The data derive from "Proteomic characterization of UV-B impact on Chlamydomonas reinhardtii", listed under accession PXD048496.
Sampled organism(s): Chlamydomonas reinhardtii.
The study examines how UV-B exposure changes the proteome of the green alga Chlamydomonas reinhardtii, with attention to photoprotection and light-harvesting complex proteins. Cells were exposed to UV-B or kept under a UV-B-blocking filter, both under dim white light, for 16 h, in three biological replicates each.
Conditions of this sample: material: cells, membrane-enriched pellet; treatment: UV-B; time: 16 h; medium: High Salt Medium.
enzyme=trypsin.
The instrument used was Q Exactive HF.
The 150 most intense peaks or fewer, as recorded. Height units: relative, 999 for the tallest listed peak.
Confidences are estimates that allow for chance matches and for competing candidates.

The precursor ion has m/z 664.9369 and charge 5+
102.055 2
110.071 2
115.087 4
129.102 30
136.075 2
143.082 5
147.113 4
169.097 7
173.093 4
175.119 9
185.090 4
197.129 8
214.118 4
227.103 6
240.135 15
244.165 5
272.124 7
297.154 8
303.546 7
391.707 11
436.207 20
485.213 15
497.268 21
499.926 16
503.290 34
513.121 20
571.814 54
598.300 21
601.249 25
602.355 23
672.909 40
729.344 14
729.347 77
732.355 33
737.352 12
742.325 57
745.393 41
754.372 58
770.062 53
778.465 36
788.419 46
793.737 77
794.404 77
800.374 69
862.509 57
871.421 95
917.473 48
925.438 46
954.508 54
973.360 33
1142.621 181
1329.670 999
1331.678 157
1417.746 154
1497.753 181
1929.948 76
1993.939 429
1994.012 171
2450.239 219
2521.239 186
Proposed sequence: KEEAAEAAAAAGEKPAEAKPEEPKEDAVTQVR
Assignment confidence: 0.90
Mods: none
Chemical formula: C140H230N40O53
Monoisotopic mass: 3319.6532 Da
Precursor mass error: -1.5 ppm
Bond coverage: 13 of 31
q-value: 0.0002
Protein match: Uncharacterized protein (CHLRE_10g452450v5, A0A2K3DB95)
Location: 675-706
Organism: Chlamydomonas reinhardtii
Fragment ions:
imm E	102.055
y1	175.119
b3-H2O++	185.090
AAA internal	214.118
b2-H2O	240.135
EAA internal	272.124
b9++	436.207
PAEAK internal	497.268
y13+++	499.926
y4	503.290
y10++	571.814
y5	602.355
b7	729.344
y21+++	770.062
y7	788.419
y22+++	793.737
b8	800.374
b9	871.421
y8	917.473
b10-NH3	925.438
y10	1142.621
y13	1497.753
y18	1994.012
y23	2450.239
y24	2521.239